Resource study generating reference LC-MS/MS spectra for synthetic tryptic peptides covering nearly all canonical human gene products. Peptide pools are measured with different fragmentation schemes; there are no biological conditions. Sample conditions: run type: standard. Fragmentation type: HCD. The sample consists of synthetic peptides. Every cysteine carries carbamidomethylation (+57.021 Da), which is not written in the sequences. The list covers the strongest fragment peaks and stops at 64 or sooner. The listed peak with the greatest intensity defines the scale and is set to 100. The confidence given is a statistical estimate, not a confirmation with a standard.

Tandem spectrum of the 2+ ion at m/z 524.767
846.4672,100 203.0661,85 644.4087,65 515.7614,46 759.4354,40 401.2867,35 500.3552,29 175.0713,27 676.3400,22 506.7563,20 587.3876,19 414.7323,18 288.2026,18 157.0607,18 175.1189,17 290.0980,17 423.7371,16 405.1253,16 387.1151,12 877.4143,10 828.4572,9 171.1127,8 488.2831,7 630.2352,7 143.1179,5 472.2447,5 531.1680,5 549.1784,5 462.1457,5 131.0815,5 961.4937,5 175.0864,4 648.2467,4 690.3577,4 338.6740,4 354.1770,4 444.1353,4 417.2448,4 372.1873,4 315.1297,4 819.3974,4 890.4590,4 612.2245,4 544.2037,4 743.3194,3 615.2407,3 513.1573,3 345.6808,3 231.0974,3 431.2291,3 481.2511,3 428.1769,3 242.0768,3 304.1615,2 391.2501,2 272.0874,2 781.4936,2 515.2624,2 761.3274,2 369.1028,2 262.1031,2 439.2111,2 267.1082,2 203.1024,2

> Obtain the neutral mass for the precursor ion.
Neutral mass = 2 × (m/z − 1.00728) = 1047.519 Da.

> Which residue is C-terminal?
It is arginine (R).

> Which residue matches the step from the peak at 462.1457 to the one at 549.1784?
Difference 87.0327, in line with serine (S) (residue mass 87.0320).

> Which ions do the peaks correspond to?
y1 +R	175.12
y2 +L	288.20
y3 +I	401.29
y4 +V	500.36
y5 +S	587.39
y6 +G	644.41
y7 +D	759.44
y8 +S	846.47
y8 2+	423.74
y9 +D	961.49
y9 2+	481.25
b2 +SD	203.07
b3 +S	290.10
b4 +D	405.13
b5 +G	462.15
b6 +S	549.18
b7 +V	648.25
b8 +I	761.33
y8-H2O	828.46
y8-H2O 2+	414.73
y9-H2O 2+	472.24
b3-H2O	272.09
b4-H2O	387.12
b5-H2O	444.14
b6-H2O	531.17
b7-H2O	630.24
b8-H2O	743.32
a2	175.07
a3	262.10
precursor-H2O 2+	515.76

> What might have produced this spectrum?
SDSDGSVILR
Match confidence: high

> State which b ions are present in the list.
b2, b3, b4, b5, b6, b7 and b8.

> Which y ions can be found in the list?
y1, y2, y3, y4, y5, y6, y7, y8 and y9.

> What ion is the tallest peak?
The m/z 846.4672 peak is y8, meaning the last 8 residues (SDGSVILR), charge 1+.

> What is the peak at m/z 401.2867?
The peak at m/z 401.2867 belongs to y3, i.e. the last 3 residues (ILR), charge 1+.